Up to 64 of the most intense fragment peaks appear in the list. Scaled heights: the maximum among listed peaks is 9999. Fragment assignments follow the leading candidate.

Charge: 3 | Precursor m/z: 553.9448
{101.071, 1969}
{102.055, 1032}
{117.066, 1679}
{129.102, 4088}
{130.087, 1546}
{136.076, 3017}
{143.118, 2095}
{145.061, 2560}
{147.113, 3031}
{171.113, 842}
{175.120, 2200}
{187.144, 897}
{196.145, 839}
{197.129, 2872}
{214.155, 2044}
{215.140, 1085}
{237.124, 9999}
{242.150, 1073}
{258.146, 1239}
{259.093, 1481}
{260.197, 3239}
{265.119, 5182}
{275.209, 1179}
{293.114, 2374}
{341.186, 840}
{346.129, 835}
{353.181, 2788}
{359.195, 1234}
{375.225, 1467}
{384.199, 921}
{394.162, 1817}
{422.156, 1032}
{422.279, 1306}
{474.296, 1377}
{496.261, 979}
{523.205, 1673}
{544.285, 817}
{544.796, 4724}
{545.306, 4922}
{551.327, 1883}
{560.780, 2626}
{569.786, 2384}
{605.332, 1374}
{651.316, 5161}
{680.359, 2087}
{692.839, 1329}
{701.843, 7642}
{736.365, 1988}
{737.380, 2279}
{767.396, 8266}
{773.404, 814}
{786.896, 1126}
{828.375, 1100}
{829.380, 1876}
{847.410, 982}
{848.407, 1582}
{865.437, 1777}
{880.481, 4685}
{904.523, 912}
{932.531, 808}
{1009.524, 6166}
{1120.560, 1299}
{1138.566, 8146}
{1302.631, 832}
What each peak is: y(1) 147.113, y(2) 275.209, y(3) 422.279, y(5) 680.359, y(6) 767.396, y(6)++ 384.199, y(7) 880.481, y(8) 1009.524, y(9) 1138.566, y(9)++ 569.786, y(10)++ 651.316, y(11)++ 701.843, y(13)++ 786.896, b(2) 145.061, b(3) 258.146, b(4) 359.195, y(1)-H2O 129.102, y(1)-NH3 130.087, y(8)-H2O++ 496.261, y(9)-H2O 1120.560, y(9)-H2O++ 560.780, y(11)-H2O++ 692.839, b(4)-H2O 341.186, a(2) 117.066, int. GI-CO 143.118, int. GI 171.113, int. IT-CO 187.144, int. IT-H2O 197.129, int. IT 215.140, int. TY-CO 237.124, int. EE 259.093, int. TY 265.119, int. YE 293.114, int. TYE 394.162, int. YEE 422.156, int. TYEE 523.205, imm. E 102.055, imm. Y 136.076
First choice: SGITYEELSEEFKK 0.99
Molecular formula: C74H114N16O27
Monoisotopic mass: 1658.8039 Da
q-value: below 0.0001
Precursor neutral mass: 1658.813 Da
Order not fixed by the main ion series: none

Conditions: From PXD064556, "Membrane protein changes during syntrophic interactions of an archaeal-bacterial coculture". Organisms in this study: Nitratidesulfovibrio vulgaris str. Hildenborough and Methanococcus maripaludis S2. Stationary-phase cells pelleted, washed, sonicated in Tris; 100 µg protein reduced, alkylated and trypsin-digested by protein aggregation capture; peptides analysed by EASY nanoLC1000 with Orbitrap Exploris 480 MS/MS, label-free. Sample conditions: treatment: monoculture; material: whole cells; medium: CCMA medium, anaerobic, 37 °C; time: stationary phase. Protein digestion was performed with trypsin. Measured on Orbitrap Exploris 480 (HCD).